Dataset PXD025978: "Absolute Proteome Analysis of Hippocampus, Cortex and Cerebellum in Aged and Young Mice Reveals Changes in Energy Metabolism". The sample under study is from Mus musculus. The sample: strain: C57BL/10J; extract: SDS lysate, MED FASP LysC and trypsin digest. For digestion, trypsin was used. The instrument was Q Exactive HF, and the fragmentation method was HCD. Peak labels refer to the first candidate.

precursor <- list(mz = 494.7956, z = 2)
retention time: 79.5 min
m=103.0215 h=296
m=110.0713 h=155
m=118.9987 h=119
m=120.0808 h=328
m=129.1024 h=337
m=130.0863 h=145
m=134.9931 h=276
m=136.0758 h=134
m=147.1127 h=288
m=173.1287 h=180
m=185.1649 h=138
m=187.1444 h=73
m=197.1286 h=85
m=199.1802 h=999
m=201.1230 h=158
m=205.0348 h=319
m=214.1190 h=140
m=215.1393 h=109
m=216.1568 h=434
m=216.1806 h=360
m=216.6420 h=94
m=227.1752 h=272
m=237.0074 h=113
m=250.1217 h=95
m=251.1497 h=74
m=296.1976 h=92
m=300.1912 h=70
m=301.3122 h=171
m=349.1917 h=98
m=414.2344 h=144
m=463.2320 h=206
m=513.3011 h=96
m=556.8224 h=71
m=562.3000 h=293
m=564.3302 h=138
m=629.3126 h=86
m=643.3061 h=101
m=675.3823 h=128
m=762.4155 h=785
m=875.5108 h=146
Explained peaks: 129.1024 [y1-H2O]; 130.0863 [y1-NH3]; 147.1127 [y1]; 173.1287 [int LS-CO]; 199.1802 [a2]; 201.1230 [int LS]; 214.1190 [int VN]; 227.1752 [b2]; 250.1217 [y2]; 296.1976 [b3-H2O]; 300.1912 [int SIV]; 349.1917 [y3]; 414.2344 [int SIVN]; 463.2320 [y4]; 562.3000 [y5]; 675.3823 [y6]; 762.4155 [y7]; 875.5108 [y8]
Candidate: LLSIVNVCK
Match confidence: very high, 99%
Modifications: none
Chemical formula: C44H81N11O12S
Calculated mass: 987.5787 Da
Error: -2.1 ppm
Explained intensity: 55%
Bonds covered: 8 of 8
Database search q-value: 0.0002
Protein match: Exocyst complex component 1 (Exoc1, Q8R3S6)
Neutral mass: 987.577 Da
Order taken from the database: none